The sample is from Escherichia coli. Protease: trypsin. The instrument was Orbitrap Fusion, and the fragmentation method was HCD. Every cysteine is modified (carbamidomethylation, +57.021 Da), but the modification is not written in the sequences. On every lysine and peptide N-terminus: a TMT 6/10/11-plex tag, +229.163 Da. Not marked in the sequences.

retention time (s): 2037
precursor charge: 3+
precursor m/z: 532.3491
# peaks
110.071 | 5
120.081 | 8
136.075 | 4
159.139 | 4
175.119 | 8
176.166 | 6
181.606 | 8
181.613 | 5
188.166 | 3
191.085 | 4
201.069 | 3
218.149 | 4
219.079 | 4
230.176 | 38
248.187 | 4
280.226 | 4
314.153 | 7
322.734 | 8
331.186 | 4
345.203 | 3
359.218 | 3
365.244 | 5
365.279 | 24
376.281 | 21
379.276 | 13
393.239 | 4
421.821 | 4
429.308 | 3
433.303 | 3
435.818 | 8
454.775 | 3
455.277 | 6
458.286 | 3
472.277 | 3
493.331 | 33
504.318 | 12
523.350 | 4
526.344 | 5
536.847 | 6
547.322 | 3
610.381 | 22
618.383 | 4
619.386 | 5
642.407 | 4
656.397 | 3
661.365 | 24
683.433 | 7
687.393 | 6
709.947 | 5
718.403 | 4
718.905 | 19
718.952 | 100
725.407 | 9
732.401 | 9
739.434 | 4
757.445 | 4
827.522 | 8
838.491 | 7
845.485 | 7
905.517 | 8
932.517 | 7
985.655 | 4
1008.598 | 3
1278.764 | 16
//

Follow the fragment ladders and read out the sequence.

For precursor m/z 532.3491 and charge 3+: neutral mass 1594.025 Da.

y series (read from the C-terminus; start 19.018, water plus a proton):
y1 376.281: +357.263 = K(+229.16)
y2 523.350: +147.069 = F
y3 610.381: +87.031 = S
y4 725.407: +115.026 = D
y5 838.491: +113.084 = L/I
y7 1008.598: +170.107 = possibly A + V, or G + L/I (order not shown)
Remainder from the last y ion to MH+: 586.43 = K(+229.16) with the terminal +229.16

Putting the steps together: K[170.107 Da]LDSFK. This is not a full sequence. Mass does not tell L from I, so L stands for either.

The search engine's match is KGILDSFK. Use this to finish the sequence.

GI accounts for the 170.107 gap (calc. 170.106).
The peptide's calculated mass is 1594.006 Da.

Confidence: 99%
Fragment assignments: 120.081 -> imm. F | 322.734 -> b_2^2 | 376.281 -> y_1 | 379.276 -> b_3^2 | 435.818 -> b_4^2 | 493.331 -> b_5^2 | 523.350 -> y_2 | 526.344 -> p-H2O^3 | 536.847 -> b_6^2 | 610.381 -> y_3 | 725.407 -> y_4 | 838.491 -> y_5 | 985.655 -> b_5 | 1008.598 -> y_7